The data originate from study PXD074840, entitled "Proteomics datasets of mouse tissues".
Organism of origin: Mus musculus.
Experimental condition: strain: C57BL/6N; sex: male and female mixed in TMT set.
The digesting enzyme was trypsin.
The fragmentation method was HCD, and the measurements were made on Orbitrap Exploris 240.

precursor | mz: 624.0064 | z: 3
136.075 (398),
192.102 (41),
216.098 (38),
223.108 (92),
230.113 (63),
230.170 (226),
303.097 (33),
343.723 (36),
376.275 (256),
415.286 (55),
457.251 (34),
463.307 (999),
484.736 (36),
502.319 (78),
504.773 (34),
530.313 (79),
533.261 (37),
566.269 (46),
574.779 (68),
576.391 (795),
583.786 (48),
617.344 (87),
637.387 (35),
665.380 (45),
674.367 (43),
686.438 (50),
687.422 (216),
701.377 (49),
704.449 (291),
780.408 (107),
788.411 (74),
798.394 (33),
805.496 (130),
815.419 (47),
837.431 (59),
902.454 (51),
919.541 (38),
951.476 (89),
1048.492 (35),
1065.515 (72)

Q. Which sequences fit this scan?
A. YSGK[TMT6plex]DGNNTQLSK[TMT6plex]
ID confidence: firm, 99%
Other candidates: none

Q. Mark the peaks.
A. {"136.075": "imm(Y)", "216.098": "int. NT", "223.108": "a2", "230.113": "int. TQ", "230.170": "cleaved tag", "343.723": "y4-H2O(2+)", "376.275": "y1", "415.286": "int. GK[TMT6plex]", "463.307": "y2", "502.319": "int. SGK[TMT6plex]", "530.313": "int. GK[TMT6plex]D", "533.261": "b8(2+)", "574.779": "b9-H2O(2+)", "576.391": "y3", "583.786": "b9(2+)", "617.344": "int. SGK[TMT6plex]D", "637.387": "a4", "665.380": "b4", "686.438": "y4-H2O", "687.422": "y4-NH3", "704.449": "y4", "780.408": "b5", "805.496": "y5", "837.431": "b6", "919.541": "y6", "951.476": "b7", "1048.492": "b8-NH3", "1065.515": "b8"}

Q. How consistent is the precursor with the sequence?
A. The computed m/z is 624.0072; the error is therefore -1.3 ppm.